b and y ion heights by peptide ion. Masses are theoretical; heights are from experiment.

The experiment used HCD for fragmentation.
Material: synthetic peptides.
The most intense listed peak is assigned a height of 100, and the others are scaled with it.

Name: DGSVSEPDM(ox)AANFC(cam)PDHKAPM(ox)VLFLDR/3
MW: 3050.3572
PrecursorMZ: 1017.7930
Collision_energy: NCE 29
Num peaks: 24
173.056 5 b2
175.119 34 y1
260.088 57 b3
359.156 14 b4
403.230 4 y3
446.188 10 b5
550.298 5 y4
575.231 8 b6
671.869 17 y11 2+
777.909 18 y13 2+
857.924 10 y14 2+
931.458 16 y15 2+
988.479 16 y16 2+
1006.539 34 y8
1023.998 16 y17 2+
1059.517 17 y18 2+
1077.576 18 y9
1133.034 7 y19 2+
1190.548 9 y20 2+
1205.671 7 y10
1239.074 100 y21 2+
1342.730 14 y11
1347.111 17 y23 2+
1554.810 11 y13

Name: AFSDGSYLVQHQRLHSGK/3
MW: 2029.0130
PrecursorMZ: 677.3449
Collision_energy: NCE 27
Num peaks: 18
147.113 7 y1
204.134 2 y2
219.113 13 b2
291.166 2 y3
306.145 3 b3
428.225 1 y4
595.331 2 y10 2+
651.873 4 y11 2+
733.405 6 y12 2+
776.921 5 y13 2+
805.432 22 y14 2+
825.469 3 y7
841.373 2 b8
862.945 26 y15 2+
906.461 100 y16 2+
962.528 2 y8
979.995 3 y17 2+
1090.586 2 y9

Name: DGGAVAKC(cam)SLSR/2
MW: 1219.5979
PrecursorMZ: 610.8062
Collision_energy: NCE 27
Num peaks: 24
173.056 3 b2
175.119 7 y1
230.077 25 b3
262.151 5 y2
301.114 74 b4
375.235 2 y3
375.700 4 y6 2+
400.183 27 b5
411.219 9 y7 2+
460.753 29 y8 2+
462.267 12 y4
471.220 14 b6
496.271 14 y9 2+
524.782 23 y10 2+
553.293 98 y11 2+
599.315 2 b7
622.298 46 y5
750.393 46 y6
759.345 3 b8
821.430 100 y7
920.498 26 y8
959.461 3 b10
991.535 1 y9
1046.494 4 b11